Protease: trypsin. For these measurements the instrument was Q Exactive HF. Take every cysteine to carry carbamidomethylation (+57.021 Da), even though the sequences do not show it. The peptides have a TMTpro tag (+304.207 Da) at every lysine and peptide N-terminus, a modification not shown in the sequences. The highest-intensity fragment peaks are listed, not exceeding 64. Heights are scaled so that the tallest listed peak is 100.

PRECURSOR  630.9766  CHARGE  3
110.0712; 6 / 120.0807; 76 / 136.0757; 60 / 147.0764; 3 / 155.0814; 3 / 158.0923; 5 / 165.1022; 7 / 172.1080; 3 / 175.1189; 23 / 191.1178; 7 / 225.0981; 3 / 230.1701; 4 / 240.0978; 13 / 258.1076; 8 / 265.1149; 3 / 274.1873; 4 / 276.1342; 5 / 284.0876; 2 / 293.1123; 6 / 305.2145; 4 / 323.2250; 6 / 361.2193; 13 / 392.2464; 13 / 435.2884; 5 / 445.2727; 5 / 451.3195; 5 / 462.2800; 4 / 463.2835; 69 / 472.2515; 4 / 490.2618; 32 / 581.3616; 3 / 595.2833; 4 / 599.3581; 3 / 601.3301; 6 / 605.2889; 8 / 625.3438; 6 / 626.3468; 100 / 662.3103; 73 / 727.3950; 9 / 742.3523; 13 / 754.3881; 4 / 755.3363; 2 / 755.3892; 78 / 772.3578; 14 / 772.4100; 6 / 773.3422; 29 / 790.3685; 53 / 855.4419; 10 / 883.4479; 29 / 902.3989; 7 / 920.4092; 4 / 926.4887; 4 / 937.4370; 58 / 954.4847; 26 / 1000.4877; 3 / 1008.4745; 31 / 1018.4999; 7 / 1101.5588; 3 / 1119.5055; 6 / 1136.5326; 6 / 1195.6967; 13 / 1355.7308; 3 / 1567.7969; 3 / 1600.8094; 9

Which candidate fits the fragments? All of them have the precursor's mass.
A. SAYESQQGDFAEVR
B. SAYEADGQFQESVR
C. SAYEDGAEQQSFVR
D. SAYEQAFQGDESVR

Select D (SAYEQAFQGDESVR).

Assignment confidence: 99%
Fragment ions: imm(F) 120.0807; imm(Y) 136.0757; y(1)-NH3+ 158.0923; y(3)-H2O++ 172.1080; y(1)+ 175.1189; internal EQ-H2O 240.0978; internal EQ 258.1076; y(2)+ 274.1873; internal FQ 276.1342; internal YE 293.1123; tag ion 305.2145; y(3)+ 361.2193; b(1)+ 392.2464; a(2)+ 435.2884; b(2)-H2O+ 445.2727; b(2)+ 463.2835; y(4)-H2O+ 472.2515; y(4)+ 490.2618; y(5)+ 605.2889; b(3)+ 626.3468; y(6)+ 662.3103; a(4)+ 727.3950; b(4)+ 755.3892; y(7)-H2O+ 772.3578; y(7)-NH3+ 773.3422; y(7)+ 790.3685; b(5)+ 883.4479; y(8)-NH3+ 920.4092; a(6)+ 926.4887; y(8)+ 937.4370; b(6)+ 954.4847; y(9)+ 1008.4745; b(7)+ 1101.5588; y(10)-NH3+ 1119.5055; y(10)+ 1136.5326